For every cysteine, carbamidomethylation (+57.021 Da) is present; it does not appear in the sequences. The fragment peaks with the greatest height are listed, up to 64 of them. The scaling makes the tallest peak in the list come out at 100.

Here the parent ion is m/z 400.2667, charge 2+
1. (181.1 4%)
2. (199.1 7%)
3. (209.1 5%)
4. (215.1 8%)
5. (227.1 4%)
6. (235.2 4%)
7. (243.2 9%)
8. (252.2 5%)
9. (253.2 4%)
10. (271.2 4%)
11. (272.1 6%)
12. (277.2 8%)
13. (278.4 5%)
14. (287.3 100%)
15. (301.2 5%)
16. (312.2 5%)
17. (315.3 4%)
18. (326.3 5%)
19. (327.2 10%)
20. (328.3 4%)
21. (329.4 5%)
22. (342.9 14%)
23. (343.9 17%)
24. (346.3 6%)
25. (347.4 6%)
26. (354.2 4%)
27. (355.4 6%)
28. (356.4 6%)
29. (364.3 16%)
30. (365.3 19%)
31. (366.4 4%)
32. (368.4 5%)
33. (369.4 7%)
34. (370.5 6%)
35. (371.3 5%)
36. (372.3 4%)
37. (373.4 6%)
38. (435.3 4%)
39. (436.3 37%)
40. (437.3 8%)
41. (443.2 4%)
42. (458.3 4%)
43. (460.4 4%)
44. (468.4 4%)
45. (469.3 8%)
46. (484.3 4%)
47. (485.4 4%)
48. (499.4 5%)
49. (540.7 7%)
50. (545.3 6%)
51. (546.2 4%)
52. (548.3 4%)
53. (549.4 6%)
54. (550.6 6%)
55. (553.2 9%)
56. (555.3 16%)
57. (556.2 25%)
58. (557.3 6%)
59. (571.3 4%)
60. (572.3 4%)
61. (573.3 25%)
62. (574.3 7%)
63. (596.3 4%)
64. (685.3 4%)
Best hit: LLHALAR[Label:13C(6)]
How sure: 98%
Other candidates: none
Chemical formula: C30[13C]6H64N12O8
Calculated mass: 798.5171 Da
Mass error: +2.1 ppm
Share of listed intensity explained: 53%
Stretches of unproven order: none
Fragment assignments:
1. (181.1 4%) = y1
2. (199.1 7%) = a2
3. (209.1 5%) = ?
4. (215.1 8%) = ?
5. (227.1 4%) = b2
6. (235.2 4%) = ?
7. (243.2 9%) = ?
8. (252.2 5%) = y2
9. (253.2 4%) = ?
10. (271.2 4%) = ?
11. (272.1 6%) = ?
12. (277.2 8%) = ?
13. (278.4 5%) = ?
14. (287.3 100%) = y5^2
15. (301.2 5%) = ?
16. (312.2 5%) = ?
17. (315.3 4%) = ?
18. (326.3 5%) = ?
19. (327.2 10%) = ?
20. (328.3 4%) = ?
21. (329.4 5%) = ?
22. (342.9 14%) = ?
23. (343.9 17%) = y6^2
24. (346.3 6%) = b3-H2O
25. (347.4 6%) = ?
26. (354.2 4%) = ?
27. (355.4 6%) = ?
28. (356.4 6%) = ?
29. (364.3 16%) = b3
30. (365.3 19%) = y3
31. (366.4 4%) = y3 isotope
32. (368.4 5%) = ?
33. (369.4 7%) = ?
34. (370.5 6%) = ?
35. (371.3 5%) = ?
36. (372.3 4%) = ?
37. (373.4 6%) = ?
38. (435.3 4%) = b4
39. (436.3 37%) = y4
40. (437.3 8%) = y4 isotope
41. (443.2 4%) = ?
42. (458.3 4%) = ?
43. (460.4 4%) = ?
44. (468.4 4%) = ?
45. (469.3 8%) = ?
46. (484.3 4%) = ?
47. (485.4 4%) = ?
48. (499.4 5%) = ?
49. (540.7 7%) = ?
50. (545.3 6%) = ?
51. (546.2 4%) = ?
52. (548.3 4%) = b5
53. (549.4 6%) = ?
54. (550.6 6%) = ?
55. (553.2 9%) = ?
56. (555.3 16%) = ?
57. (556.2 25%) = y5-NH3
58. (557.3 6%) = y5-NH3 isotope
59. (571.3 4%) = ?
60. (572.3 4%) = ?
61. (573.3 25%) = y5
62. (574.3 7%) = y5 isotope
63. (596.3 4%) = ?
64. (685.3 4%) = ?

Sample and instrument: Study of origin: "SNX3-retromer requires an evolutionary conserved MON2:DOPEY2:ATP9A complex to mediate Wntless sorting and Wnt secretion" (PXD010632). The sample is from Homo sapiens. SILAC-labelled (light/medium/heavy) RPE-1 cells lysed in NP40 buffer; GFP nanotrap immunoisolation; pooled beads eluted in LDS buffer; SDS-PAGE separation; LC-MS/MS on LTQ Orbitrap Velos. Recorded for this sample: strain: RPE-1; material: cell lysate; extract: GFP nanotrap immunoprecipitation; silac channels: GFP (light), GFP-SNX3 (medium), GFP-SNX12 (heavy). Digestion of the proteins employed trypsin. The measurements used LTQ Orbitrap Velos as the mass spectrometer and CID for fragmentation. Low-resolution MS/MS; allow 0.5 m/z on fragment masses.